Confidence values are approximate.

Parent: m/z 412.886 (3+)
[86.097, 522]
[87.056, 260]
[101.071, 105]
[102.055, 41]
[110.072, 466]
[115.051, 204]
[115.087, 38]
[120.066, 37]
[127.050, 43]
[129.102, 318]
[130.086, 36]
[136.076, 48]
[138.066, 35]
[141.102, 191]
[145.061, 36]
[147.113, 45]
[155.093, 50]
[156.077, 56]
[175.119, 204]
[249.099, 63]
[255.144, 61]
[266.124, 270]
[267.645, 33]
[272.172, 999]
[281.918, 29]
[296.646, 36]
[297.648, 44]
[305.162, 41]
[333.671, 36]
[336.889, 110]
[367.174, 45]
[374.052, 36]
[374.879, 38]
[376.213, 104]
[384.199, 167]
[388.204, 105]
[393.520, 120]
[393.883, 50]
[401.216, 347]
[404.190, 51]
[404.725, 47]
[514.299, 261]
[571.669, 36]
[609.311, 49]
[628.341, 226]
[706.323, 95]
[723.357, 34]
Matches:
#1 HQTK[+114.0429]NLEPR (confidence 99%)
Molecular formula: C51H85N19O17; Share of listed intensity explained: 66%; Bonds covered: 7 of 8; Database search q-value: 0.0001; Precursor neutral mass: 1235.636 Da; Order not shown by the fragments: H1-Q2
Fragment annotation: y1 = 175.119, y2 = 272.172, y3 = 401.216, y4 = 514.299, y5 = 628.341, b2 = 266.124, b3 = 367.174, b4 = 609.311, b4 2+ = 305.162, b5 = 723.357, y2-NH3 = 255.144, b2-NH3 = 249.099, b4-NH3 2+ = 296.646, b5-NH3 = 706.323, immonium L/I = 86.097, immonium N = 87.056, immonium Q = 101.071, immonium E = 102.055, immonium H = 110.072

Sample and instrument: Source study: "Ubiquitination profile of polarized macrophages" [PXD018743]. Species sampled: Mus musculus. Conditions of this sample: material: macrophages; treatment: interleukin-4; extract: K-ε-GG ubiquitin remnant peptide enrichment. Digested with trypsin. Precursors were fragmented using HCD; instrument: Q Exactive.